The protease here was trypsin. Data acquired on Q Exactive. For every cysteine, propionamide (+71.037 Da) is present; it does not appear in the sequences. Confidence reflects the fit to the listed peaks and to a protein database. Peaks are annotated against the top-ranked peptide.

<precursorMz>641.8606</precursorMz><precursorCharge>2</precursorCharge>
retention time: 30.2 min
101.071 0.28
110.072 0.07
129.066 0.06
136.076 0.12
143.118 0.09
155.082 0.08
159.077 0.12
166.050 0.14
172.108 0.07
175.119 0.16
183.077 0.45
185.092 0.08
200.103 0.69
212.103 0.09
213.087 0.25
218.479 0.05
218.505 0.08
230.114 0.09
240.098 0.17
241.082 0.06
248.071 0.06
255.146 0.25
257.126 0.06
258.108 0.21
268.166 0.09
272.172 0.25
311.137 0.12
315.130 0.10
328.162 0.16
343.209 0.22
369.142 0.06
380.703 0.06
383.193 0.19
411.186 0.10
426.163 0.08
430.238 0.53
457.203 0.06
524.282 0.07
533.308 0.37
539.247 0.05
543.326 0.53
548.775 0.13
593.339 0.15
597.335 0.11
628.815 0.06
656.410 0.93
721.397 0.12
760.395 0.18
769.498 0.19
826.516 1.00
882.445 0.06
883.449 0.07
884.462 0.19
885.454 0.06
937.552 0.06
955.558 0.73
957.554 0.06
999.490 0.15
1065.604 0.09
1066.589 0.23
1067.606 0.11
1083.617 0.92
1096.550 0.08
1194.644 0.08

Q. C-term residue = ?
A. R (arginine).

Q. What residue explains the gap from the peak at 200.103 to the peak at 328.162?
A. Subtraction gives 128.059, which matches the residue mass of glutamine (Q) (128.059).

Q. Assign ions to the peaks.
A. 175.12 -> y1, 272.17 -> y2, 343.21 -> y3, 430.24 -> y4, 543.33 -> y5, 656.41 -> y6, 769.50 -> y7, 826.52 -> y8, 955.56 -> y9, 1083.62 -> y10, 200.10 -> b2, 328.16 -> b3, 457.20 -> b4, 255.15 -> y2-NH3, 937.55 -> y9-H2O, 1065.60 -> y10-H2O, 1066.59 -> y10-NH3, 533.31 -> y10-H2O 2+, 1194.64 -> y11-NH3, 597.34 -> y11-H2O 2+, 183.08 -> b2-NH3, 311.14 -> b3-NH3, 172.11 -> a2, 159.08 -> SA internal, 230.11 -> QE-CO internal, 240.10 -> QE-H2O internal, 257.13 -> QQ internal, 258.11 -> QE internal, 315.13 -> QEG internal, 101.07 -> immonium Q

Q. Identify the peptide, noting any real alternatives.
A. AQQEGILLSAPR [firm]

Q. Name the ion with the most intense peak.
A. You are looking at y8 at m/z 826.516, which corresponds to the last 8 residues (GILLSAPR), charge 1+.

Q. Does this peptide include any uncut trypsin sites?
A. No.

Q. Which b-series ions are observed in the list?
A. b2, b3 and b4.

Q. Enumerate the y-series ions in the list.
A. y1, y2, y3, y4, y5, y6, y7, y8, y9 and y10.